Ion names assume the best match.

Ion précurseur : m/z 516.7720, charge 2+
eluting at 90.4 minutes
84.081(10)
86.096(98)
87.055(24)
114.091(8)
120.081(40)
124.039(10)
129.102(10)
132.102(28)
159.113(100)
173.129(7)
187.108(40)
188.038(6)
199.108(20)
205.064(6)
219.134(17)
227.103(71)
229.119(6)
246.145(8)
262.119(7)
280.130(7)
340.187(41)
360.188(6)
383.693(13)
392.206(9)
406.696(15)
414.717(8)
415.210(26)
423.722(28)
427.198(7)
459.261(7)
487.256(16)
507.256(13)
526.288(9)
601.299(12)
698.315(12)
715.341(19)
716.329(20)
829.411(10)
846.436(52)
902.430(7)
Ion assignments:
| m/z | ion |
|---|---|
| 86.096 | Imm-L/I |
| 87.055 | Imm-N |
| 114.091 | y1-H2O |
| 120.081 | Imm-F |
| 132.102 | y1 |
| 159.113 | a2 |
| 187.108 | b2 |
| 199.108 | int. PE-CO |
| 227.103 | int. PE |
| 229.119 | y2-NH3 |
| 246.145 | y2 |
| 262.119 | int. FN |
| 340.187 | int. PEI |
| 360.188 | y3 |
| 487.256 | int. PEIF |
| 507.256 | y4 |
| 526.288 | b5 |
| 601.299 | int. PEIFN |
| 715.341 | int. PEIFNN |
| 829.411 | y7-NH3 |
| 846.436 | y7 |
Possible peptides:
1. SVPEIFNNI (near certain, 99%)
PTMs: none
Calculated monoisotopic mass: 1031.5288 Da
Error: +0.7 ppm
Matched intensity: 74%
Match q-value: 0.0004
Taxon: Homo sapiens
Neutral mass: 1031.529 Da

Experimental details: Derived from Homo sapiens. Experimental condition: run type: fraction series; strain: SK-N-MC expressing HLA-A*02:01; material: cells; health: Ewing sarcoma; treatment: interferon gamma; dose: 100 IU/mL; time: 24 h; extract: HLA class I peptides (bb7.2 immunoprecipitation); fraction: 7. Take into account that no protease digestion was applied to these peptides. Data were collected with HCD fragmentation on Orbitrap Fusion.